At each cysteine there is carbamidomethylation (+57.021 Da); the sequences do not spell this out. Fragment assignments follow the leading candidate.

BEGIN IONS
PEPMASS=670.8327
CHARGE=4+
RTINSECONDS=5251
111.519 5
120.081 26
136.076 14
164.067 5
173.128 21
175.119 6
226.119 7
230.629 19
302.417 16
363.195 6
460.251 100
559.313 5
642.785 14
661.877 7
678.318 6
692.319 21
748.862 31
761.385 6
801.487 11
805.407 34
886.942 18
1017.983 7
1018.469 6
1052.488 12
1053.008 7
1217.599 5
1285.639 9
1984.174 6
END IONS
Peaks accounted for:
y1	175.119
y3	363.195
y4	460.251
y4++	230.629
y7	761.385
b11++	642.785
b12++	692.319
b13++	748.862
b14++	805.407
b15++	886.942
b17++	1017.983
b18-H2O++	1052.488
imm. F	120.081
imm. Y	136.076
First choice: YVSHFETEGPHVLLYFDSVPTSR
Certainty: confident
Other possibilities: none close
Calculated monoisotopic mass: 2679.2969 Da
Precursor mass error: +1.8 ppm
Matched intensity: 73%
Cleavages seen: 10 of 22
Precursor neutral mass: 2679.302 Da
Order taken from the database: Y1-H11, S18-V19, T21-S22

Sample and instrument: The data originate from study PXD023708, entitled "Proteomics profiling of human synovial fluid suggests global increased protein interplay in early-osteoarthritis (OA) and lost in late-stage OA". Biological source: Homo sapiens. Sample details: material: synovial fluid; clinical group: knee osteoarthritis. Peptides were produced with trypsin as the protease. Precursors were fragmented using HCD; instrument: Q Exactive HF-X.